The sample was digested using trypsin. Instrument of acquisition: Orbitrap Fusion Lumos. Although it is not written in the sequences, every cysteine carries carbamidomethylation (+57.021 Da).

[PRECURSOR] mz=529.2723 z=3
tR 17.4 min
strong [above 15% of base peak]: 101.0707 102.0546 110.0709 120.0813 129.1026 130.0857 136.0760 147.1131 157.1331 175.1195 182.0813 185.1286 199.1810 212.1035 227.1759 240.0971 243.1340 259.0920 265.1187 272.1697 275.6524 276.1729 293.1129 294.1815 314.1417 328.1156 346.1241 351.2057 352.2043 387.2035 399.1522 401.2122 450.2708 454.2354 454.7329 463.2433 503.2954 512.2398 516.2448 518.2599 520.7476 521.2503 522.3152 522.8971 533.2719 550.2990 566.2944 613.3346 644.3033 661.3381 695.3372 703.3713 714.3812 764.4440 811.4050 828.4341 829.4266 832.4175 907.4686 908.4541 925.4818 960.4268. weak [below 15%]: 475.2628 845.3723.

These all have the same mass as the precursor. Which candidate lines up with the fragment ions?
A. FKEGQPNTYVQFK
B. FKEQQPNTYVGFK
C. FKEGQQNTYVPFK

Selected: B, FKEQQPNTYVGFK. Ion matches (b and y): 3 for A, 12 for B and 3 for C.

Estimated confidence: near certain
Matched peaks:
- 120.0813: imm(F)
- 129.1026: y1-H2O
- 714.3812: y6
- 351.2057: y3
- 450.2708: y4
- 925.4818: y8
- 908.4541: y8-NH3
- 136.0760: imm(Y)
- 613.3346: y5
- 463.2433: y8²⁺
- 828.4341: y7
- 454.7329: y8-NH3²⁺
- 147.1131: y1
- 212.1035: PN internal
- 276.1729: b2
- 661.3381: b5
- 644.3033: b5-NH3
- 101.0707: imm(Q)
- 516.2448: b4-NH3
- 102.0546: imm(E)
- 533.2719: b4
- 454.2354: y8-H2O²⁺
- 907.4686: y8-H2O
- 265.1187: TY internal
- 518.2599: y9-H2O²⁺
- 811.4050: y7-NH3
- 130.0857: y1-NH3
- 387.2035: b3-H2O
- 294.1815: y2